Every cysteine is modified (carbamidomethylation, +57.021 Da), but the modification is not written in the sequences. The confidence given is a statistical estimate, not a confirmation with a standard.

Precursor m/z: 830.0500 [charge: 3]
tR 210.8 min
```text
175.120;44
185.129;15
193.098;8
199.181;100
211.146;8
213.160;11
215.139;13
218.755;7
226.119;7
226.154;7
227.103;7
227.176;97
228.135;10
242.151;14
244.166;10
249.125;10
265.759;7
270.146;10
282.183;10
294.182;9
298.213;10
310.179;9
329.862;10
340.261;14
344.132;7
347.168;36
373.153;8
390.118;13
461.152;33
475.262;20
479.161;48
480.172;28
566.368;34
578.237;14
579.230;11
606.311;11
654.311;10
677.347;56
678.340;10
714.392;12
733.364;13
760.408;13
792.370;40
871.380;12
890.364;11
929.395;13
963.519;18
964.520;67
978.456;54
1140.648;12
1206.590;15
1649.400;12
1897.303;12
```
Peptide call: LLLAGYDDFN[Deamidated]CNIWDAMKGDR
Conf.: low
Lower-ranked matches: LLLAGYDDFNCN[Deamidated]IWDAMKGDR, low
Positional isomers that this scan does not fully resolve.
Source protein: Guanine nucleotide-binding protein G(I)/G(S)/G(T) subunit beta-2 (GNB2, P62879)
Position in protein: 284-304
Protein's organism: Homo sapiens
Neutral mass: 2487.128 Da
Assignments for the first candidate: y(1) at 175.120 | y(3) at 347.168 | y(4) at 475.262 | y(5) at 606.311 | y(6) at 677.347 | y(7) at 792.370 | y(8) at 978.456 | y(15)++ at 929.395 | b(2) at 227.176 | b(3) at 340.261 | a(2) at 199.181 | internal LA at 185.129 | internal NI at 228.135 | internal LAG at 242.151 | internal LLA at 298.213 | internal WDA at 373.153

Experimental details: The sample under study is from Homo sapiens. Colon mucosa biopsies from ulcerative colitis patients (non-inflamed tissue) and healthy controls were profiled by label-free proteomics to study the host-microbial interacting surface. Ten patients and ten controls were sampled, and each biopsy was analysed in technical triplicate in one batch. The sample: material: colon mucosa biopsy (sigmoid); clinical group: ulcerative colitis (non-inflamed tissue); method: nanoLC C18, Q Exactive Plus, positive DDA, label-free. Digest: trypsin. Fragmentation mode: HCD.